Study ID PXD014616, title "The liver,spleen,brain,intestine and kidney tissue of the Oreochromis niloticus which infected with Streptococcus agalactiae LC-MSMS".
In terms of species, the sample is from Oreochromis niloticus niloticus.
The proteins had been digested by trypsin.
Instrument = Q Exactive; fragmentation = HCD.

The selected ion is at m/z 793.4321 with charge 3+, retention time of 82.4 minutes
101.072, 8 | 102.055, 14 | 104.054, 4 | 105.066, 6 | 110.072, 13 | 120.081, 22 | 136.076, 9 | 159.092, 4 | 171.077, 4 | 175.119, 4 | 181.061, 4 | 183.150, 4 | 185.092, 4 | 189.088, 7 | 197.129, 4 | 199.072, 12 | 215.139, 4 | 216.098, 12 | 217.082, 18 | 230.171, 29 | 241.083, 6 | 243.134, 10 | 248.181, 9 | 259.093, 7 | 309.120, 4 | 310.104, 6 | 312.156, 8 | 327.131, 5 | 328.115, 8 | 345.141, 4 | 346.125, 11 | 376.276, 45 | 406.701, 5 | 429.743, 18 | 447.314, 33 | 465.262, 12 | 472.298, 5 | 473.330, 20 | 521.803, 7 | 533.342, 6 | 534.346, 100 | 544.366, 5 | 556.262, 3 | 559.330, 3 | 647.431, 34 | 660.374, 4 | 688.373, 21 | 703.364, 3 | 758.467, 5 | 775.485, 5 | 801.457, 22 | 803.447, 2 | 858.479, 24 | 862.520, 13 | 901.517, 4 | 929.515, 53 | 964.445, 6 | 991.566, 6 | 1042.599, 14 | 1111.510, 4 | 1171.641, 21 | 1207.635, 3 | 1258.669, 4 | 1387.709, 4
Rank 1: [TMT6plex]-LESEIGALESEESQISAK[TMT6plex] (0.99)
Chemical formula: C96[13C]8H174N22[15N]2O38
Monoisotopic mass: 2377.2630 Da
Error: +4.8 ppm
Intensity explained: 74%
Bond coverage: 16 of 17
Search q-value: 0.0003
Observed mass: 2377.274 Da
Residues whose order the peaks leave open: L1-E2
Fragment assignments: y3 (534.35) | b7 (929.52) | y1 (376.28) | y4 (647.43) | y2 (447.31) | cleaved tag (230.17) | b6 (858.48) | b5 (801.46) | b4 (688.37) | b9 (1171.64) | int(ES) (217.08) | Imm-E (102.06) | b8 (1042.60) | y6 (862.52) | int(SQ) (216.10) | int(ES-H2O) (199.07) | int(ESE) (346.13) | int(EI) (243.13) | Imm-Q (101.07) | int(ESE-H2O) (328.12) | int(ES-CO) (189.09) | int(EE) (259.09) | int(EE-H2O) (241.08) | y7 (991.57) | y5 (775.49) | b2 (472.30) | int(ESQ-H2O) (327.13) | y5-NH3 (758.47) | b10 (1258.67) | int(EI-CO) (215.14) | int(ESQ) (345.14) | a7 (901.52) | b11 (1387.71) | a4 (660.37) | b3 (559.33) | y9 (1207.64)